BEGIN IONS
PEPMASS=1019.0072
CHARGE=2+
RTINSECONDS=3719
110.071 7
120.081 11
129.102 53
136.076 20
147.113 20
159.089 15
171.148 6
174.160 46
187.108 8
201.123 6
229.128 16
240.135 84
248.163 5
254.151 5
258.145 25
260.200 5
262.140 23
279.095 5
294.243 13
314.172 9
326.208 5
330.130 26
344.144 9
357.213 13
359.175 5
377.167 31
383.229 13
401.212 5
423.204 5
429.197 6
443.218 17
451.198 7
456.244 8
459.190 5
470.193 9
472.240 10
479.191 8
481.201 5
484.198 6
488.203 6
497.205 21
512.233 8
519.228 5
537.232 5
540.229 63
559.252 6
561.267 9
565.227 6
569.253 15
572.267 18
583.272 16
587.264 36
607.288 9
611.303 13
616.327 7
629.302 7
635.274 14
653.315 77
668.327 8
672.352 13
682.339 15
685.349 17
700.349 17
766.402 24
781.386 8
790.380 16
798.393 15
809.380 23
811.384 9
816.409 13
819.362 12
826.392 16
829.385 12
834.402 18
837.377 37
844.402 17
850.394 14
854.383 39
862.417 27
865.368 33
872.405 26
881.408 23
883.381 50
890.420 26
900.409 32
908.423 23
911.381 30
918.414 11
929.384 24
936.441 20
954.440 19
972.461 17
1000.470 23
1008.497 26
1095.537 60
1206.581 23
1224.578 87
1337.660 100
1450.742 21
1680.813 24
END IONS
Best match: ASVVDDIIESNQILYN[+0.9840]DK (very strong, 99%)
Mods: deamidation on N16 | Molecular formula: C88H141N21O34 | Monoisotopic mass: 2035.9950 Da | Precursor error: +2.4 ppm | Cleavages seen: 14 of 17 | Neutral mass: 2036.000 Da | Order not shown by the fragments: A1-V3, N11-Q12
Annotation: {"y1": 147.113, "y2": 262.140, "y3": 377.167, "y4": 540.229, "y5": 653.315, "y6": 766.402, "y8": 1008.497, "y9": 1095.537, "y10": 1224.578, "y11": 1337.660, "y12": 1450.742, "y14": 1680.813, "b3": 258.145, "b4": 357.213, "b5": 472.240, "b6": 587.264, "b7": 700.349, "y1-18": 129.102, "y10-18": 1206.581, "b3-18": 240.135, "b6-18": 569.253, "b7-18": 682.339, "a7": 672.352, "SV internal": 187.108, "YN[+0.9840] internal": 279.095, "VVD internal": 314.172, "VDD internal": 330.130, "DDI internal": 344.144, "VVDD internal": 429.197, "immonium Y": 136.076}

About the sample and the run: The protein sample was treated with trypsin for digestion.